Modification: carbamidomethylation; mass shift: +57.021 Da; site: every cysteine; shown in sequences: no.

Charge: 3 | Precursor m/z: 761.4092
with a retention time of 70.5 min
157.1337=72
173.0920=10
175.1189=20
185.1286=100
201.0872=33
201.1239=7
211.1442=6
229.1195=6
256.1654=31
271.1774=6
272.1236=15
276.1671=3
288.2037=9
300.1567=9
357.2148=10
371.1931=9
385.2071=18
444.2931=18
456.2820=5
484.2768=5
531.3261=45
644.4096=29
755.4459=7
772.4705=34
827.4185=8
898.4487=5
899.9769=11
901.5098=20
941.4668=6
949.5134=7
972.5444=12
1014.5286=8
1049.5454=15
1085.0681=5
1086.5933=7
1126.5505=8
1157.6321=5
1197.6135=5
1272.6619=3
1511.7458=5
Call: LAAEVEQLRDANAEQLSGVLR
Certainty: 99%
Mods: none; Theoretical neutral mass: 2281.2026 Da; Explained intensity: 92%; Cleavages seen: 16 of 20; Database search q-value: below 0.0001
Peak identities:
175.1189 → y1
288.2037 → y2
444.2931 → y4
531.3261 → y5
644.4096 → y6
772.4705 → y7
901.5098 → y8
972.5444 → y9
1086.5933 → y10
1157.6321 → y11
1272.6619 → y12
899.9769 → y16^2
949.5134 → y17^2
1049.5454 → y19^2
1085.0681 → y20^2
185.1286 → b2
256.1654 → b3
385.2071 → b4
484.2768 → b5
271.1774 → y2-NH3
755.4459 → y7-NH3
157.1337 → a2
357.2148 → a4
456.2820 → a5
173.0920 → int. AE-CO
201.0872 → int. AE
201.1239 → int. LS
229.1195 → int. EV
272.1236 → int. AAE
300.1567 → int. AEV
371.1931 → int. EQL

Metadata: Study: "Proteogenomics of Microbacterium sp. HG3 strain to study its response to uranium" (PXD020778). Sample from Microbacterium sp. Digested with trypsin. The data come from Q Exactive HF.